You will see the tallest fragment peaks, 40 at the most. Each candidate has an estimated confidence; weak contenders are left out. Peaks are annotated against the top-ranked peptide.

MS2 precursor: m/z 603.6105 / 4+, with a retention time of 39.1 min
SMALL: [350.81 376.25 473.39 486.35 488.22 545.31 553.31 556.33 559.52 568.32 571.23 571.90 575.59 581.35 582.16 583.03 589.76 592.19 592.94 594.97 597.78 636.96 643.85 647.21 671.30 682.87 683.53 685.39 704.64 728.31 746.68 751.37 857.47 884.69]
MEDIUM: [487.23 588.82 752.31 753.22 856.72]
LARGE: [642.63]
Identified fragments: y2 473.39 | b3 487.23 | b3 iso1 488.22 | b9-H2O 2+ 588.82 | b9 2+ 597.78 | y14 3+ 642.63 | b10 2+ 671.30 | y12 2+ 856.72
Best hit: (tmt)-AADGRPLHFFIQTVRPK(tmt), 99%
Modifications: a TMT 6/10/11-plex tag on the N-terminus and a TMT 6/10/11-plex tag on K17
Monoisotopic mass: 2410.4003 Da
Bond coverage: 5 of 16
Protein match: Myogenesis-regulating glycosidase (Myorg, Q69ZQ1)
Position in protein: 136-152
Taxon: Mus musculus
Observed mass: 2410.413 Da
Order not fixed by the main ion series: A1-D3, G4-R5, P6-F9, I11-R15, P16-K17

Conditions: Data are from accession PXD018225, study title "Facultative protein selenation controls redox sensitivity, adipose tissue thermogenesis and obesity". Sample: Mus musculus. The enzyme used for digestion was trypsin. Instrument = LTQ Orbitrap Velos; fragmentation = CID. Fragment masses are of low resolution, good to about 0.5 m/z.